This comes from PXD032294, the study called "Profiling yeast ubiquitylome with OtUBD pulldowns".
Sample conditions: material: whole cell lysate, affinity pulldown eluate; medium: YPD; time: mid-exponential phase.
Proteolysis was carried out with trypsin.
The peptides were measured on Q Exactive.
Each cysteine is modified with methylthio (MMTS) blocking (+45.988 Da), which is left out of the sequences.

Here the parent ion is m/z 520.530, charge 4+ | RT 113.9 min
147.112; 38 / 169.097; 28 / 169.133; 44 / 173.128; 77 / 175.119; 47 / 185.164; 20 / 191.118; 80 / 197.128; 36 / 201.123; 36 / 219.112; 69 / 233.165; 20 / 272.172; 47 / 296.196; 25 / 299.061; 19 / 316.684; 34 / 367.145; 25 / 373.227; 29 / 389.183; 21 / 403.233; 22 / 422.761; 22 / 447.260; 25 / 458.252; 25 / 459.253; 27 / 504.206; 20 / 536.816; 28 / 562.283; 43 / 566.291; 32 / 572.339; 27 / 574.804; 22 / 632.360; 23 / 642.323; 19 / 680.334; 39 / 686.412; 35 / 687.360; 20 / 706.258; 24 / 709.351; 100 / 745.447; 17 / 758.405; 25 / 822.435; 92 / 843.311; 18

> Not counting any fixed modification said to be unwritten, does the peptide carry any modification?
No reportable modification.

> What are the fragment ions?
m/z 175.119: y_1
m/z 403.233: y_3
m/z 566.291: y_4
m/z 680.334: y_5
m/z 632.360: b_5
m/z 316.684: b_5(2+)
m/z 745.447: b_6
m/z 373.227: b_6(2+)
m/z 422.761: b_7(2+)
m/z 536.816: b_9(2+)

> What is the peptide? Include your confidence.
#1 QRPHLIVLDEPTNYLDR - very high

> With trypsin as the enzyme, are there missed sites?
It has none.

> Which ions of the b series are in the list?
b5, b6, b7 and b9.

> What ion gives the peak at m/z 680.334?
That's y_5 at m/z 680.334, in other words the last 5 residues (NYLDR), charge 1+.

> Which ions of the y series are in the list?
y1, y3, y4 and y5.